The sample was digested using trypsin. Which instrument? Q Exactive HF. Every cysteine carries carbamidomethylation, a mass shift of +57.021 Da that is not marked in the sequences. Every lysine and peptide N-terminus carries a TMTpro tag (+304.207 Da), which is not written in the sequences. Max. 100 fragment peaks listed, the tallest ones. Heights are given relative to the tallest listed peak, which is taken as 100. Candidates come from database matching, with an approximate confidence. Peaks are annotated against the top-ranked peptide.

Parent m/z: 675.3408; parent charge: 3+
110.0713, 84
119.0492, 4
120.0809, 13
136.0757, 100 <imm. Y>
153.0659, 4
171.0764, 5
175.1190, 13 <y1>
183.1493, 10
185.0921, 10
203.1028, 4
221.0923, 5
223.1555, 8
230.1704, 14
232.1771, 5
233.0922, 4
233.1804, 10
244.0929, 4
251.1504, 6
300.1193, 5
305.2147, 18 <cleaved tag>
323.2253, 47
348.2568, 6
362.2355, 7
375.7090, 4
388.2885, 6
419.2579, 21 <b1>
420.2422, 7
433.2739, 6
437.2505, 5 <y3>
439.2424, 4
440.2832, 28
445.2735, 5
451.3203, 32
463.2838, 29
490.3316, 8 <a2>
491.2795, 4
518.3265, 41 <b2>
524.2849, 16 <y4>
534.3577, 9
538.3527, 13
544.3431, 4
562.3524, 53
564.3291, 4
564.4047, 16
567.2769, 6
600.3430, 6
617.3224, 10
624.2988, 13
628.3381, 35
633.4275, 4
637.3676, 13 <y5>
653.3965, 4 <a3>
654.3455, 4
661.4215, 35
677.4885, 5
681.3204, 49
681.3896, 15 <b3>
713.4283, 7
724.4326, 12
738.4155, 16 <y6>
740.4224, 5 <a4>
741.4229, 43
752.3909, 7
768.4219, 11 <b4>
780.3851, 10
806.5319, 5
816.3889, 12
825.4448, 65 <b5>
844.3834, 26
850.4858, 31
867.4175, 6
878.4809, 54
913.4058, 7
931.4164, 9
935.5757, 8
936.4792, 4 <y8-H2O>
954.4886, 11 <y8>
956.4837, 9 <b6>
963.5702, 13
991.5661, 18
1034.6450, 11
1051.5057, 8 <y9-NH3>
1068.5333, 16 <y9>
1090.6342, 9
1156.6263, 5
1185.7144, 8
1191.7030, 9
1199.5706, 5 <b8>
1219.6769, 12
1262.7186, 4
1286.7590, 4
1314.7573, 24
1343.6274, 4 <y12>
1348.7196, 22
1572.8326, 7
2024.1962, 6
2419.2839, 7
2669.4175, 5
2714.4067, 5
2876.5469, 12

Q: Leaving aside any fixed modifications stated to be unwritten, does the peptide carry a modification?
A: Nope.

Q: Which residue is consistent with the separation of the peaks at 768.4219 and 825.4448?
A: Subtraction gives 57.0229, which matches the residue mass of glycine (G) (57.0215).

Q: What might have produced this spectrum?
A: NVYSGMNESTLSYVR [almost certain]
Further peaks fit a co-eluting peptide: EGHIHIVEELLK, charge 3, m/z 675.74; its peaks: y1 (451.3203), b2 (491.2795), y2 (564.4047), b3 (628.3381), y3 (677.4885), b4 (741.4229), y4 (806.5319), b5 (878.4809), y5 (935.5757), b6 (991.5661), y6 (1034.6450), b7 (1090.6342), b8 (1219.6769), b9 (1348.7196)